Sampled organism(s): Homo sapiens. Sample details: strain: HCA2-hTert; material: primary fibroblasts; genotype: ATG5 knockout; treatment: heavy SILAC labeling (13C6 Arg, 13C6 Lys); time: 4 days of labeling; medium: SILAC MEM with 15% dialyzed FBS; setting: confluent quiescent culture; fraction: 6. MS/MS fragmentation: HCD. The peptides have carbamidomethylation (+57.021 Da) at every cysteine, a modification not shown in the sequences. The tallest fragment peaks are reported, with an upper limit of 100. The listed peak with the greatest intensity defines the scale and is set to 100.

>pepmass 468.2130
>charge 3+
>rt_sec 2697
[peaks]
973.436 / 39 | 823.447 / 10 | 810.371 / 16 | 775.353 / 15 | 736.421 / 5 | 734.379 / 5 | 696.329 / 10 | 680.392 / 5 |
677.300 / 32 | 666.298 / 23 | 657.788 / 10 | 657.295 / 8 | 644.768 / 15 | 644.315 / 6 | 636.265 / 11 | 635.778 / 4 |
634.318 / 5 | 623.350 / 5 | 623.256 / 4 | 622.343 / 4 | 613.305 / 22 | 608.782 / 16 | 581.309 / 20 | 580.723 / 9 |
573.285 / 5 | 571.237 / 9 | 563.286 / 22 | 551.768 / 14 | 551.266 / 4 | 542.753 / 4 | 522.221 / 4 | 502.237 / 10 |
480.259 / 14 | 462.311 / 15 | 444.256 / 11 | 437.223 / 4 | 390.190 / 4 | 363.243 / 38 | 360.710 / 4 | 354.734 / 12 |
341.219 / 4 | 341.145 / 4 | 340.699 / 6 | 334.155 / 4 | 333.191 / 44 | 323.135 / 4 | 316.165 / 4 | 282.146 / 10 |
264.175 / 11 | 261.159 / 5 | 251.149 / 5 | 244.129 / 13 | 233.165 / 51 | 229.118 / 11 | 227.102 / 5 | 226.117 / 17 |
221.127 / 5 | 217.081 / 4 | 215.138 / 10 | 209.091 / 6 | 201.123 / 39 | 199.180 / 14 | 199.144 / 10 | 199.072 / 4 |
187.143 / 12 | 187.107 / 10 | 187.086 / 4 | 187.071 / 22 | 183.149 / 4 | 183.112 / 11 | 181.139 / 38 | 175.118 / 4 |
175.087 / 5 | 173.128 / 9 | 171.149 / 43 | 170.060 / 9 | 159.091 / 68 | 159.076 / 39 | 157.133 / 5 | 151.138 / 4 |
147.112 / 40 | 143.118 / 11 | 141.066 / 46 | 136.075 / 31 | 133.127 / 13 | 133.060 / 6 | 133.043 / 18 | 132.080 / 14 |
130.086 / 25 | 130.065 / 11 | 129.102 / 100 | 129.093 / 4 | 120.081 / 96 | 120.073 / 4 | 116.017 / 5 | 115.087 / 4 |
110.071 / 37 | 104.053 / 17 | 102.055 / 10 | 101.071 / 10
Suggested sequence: ADDKYNDTFWK (confidence 0.99)
Mods: none; Chemical formula: C64H87N15O21; Calculated mass: 1401.6201 Da; Precursor error: -2.1 ppm; Intensity explained: 41%; Source protein: Endoplasmin (HSP90B1, P14625); Residues: 476-486; Species: Homo sapiens
Peaks accounted for: immonium F (120.081), y1-H2O (129.102), y1-NH3 (130.086), immonium Y (136.075), y1 (147.112), a2 (159.076), immonium W (159.091), b2 (187.071), y2-NH3 (316.165), y2 (333.191), y3 (480.259), internal-DDKY (522.221), y8-NH3^2 (542.753), y8^2 (551.266), y4 (581.309), y9^2 (608.782), y10-H2O^2 (657.295), y10-NH3^2 (657.788), y10^2 (666.298), y5 (696.329), y6 (810.371), y7 (973.436)